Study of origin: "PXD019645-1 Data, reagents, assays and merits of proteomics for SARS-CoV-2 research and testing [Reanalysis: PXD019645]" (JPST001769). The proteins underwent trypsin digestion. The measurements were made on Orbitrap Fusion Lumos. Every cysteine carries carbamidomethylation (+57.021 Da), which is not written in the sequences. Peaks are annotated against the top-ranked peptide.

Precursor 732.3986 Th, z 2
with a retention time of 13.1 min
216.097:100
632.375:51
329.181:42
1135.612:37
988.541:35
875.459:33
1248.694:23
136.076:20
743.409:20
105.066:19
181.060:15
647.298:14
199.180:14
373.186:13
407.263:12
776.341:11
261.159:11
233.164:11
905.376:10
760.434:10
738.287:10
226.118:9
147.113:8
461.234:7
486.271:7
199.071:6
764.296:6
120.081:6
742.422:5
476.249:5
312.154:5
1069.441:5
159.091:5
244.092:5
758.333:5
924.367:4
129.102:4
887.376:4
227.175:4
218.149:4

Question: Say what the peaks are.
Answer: 147.113 (y1 +K), 407.263 (y3 +FL), 632.375 (y5 +PQ), 760.434 (y6 +Q), 875.459 (y7 +D), 988.541 (y8 +I), 1135.612 (y9 +F), 1248.694 (y10 +L), 216.097 (b2 +SQ), 329.181 (b3 +L), 476.249 (b4 +F), 129.102 (y1-H2O), 743.409 (y6-NH3), 199.071 (b2-NH3), 312.154 (b3-NH3), 226.118 (internal QP), 233.164 (internal LF-CO), 244.092 (internal DQ), 261.159 (internal LF), 373.186 (internal PQF), 486.271 (internal PQFL), 120.081 (imm F)

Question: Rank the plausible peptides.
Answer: SQLFIDQPQFLK
How sure: firm
Close rivals: -

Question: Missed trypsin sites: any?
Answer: Zero missed sites.